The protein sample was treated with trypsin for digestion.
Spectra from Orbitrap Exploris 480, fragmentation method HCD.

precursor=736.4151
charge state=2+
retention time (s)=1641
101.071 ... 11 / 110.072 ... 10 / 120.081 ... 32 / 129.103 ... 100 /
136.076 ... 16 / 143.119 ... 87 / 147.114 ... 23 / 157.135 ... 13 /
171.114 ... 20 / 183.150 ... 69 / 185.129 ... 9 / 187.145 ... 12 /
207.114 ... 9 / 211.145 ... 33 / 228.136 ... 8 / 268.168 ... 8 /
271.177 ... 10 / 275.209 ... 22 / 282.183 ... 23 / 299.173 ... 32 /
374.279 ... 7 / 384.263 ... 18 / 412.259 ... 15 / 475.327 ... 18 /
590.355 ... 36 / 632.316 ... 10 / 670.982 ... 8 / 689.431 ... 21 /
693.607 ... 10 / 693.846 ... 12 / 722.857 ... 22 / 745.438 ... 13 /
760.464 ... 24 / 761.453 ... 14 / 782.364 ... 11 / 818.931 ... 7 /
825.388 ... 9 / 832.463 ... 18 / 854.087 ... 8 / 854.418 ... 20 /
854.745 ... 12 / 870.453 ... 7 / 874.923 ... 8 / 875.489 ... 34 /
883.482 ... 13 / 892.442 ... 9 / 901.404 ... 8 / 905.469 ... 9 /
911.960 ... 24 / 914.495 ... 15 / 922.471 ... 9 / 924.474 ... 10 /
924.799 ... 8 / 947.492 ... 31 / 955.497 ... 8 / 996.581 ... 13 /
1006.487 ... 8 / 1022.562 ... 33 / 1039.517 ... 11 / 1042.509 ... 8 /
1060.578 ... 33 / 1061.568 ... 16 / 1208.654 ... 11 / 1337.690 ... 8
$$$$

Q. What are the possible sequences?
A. LAGGIIDSPVLM(+15.99)AAK
Probability: 0.99

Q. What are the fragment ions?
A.
147.11: y1
745.44: y7
832.46: y8
947.49: y9
1060.58: y10
185.13: b2
299.17: b4
412.26: b5
129.10: y1-H2O
271.18: y3-H2O
996.58: y10-CH4SO
157.14: a2
384.26: a5
Probable second peptide in the scan: GLPLAYNKDMQEDKESVFDAVDTVKK, charge 4, m/z 735.88; its peaks: b2 171.11, b3 268.17, y2 275.21, y3 374.28, y4 475.33, y5 590.36, y7 760.46, y8 875.49, y9 1022.56, y11 1208.65